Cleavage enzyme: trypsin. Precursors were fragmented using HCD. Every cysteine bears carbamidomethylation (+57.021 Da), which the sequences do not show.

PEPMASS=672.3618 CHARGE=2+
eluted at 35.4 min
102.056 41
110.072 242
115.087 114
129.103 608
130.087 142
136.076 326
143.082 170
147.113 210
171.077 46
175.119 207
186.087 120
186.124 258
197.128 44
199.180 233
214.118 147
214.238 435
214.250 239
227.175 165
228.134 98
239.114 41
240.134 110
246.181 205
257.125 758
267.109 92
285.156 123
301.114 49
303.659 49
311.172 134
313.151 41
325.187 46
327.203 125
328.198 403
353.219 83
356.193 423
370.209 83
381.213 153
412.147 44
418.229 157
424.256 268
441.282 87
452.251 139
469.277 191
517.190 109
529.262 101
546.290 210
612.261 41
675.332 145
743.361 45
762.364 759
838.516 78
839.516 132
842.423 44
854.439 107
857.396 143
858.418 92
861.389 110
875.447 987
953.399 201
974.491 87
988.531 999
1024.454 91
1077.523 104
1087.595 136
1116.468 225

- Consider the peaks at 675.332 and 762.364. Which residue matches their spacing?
  Measured gap 87.032 versus residue mass 87.032: a match to serine (S).

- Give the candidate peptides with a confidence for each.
  AANVLLSEQGDVK (confidence 99%)

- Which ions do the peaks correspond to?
  E immonium (102.056) | a2 (115.087) | y1-H2O (129.103) | y1-NH3 (130.087) | b2 (143.082) | y1 (147.113) | internal AN (186.087) | internal NV-CO (186.124) | internal LL-CO (199.180) | internal NV (214.118) | internal LL (227.175) | b3-H2O (239.114) | y2 (246.181) | b3 (257.125) | internal ANV (285.156) | internal QGD (301.114) | internal NVL (327.203) | a4 (328.198) | b4 (356.193) | y4 (418.229) | a5 (441.282) | b5-NH3 (452.251) | b5 (469.277) | y5-NH3 (529.262) | y5 (546.290) | y6 (675.332) | y7 (762.364) | y8-NH3 (858.418) | y8 (875.447) | y9 (988.531) | y10 (1087.595)

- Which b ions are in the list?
  b2, b3, b4 and b5.

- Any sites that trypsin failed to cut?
  No missed cleavages.

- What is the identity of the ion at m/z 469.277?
  m/z 469.277 is assigned as b5, that is, the first 5 residues (AANVL), charge 1+.

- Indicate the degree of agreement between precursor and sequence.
  Since the calculated m/z is 672.3619, the error works out to -0.1 ppm.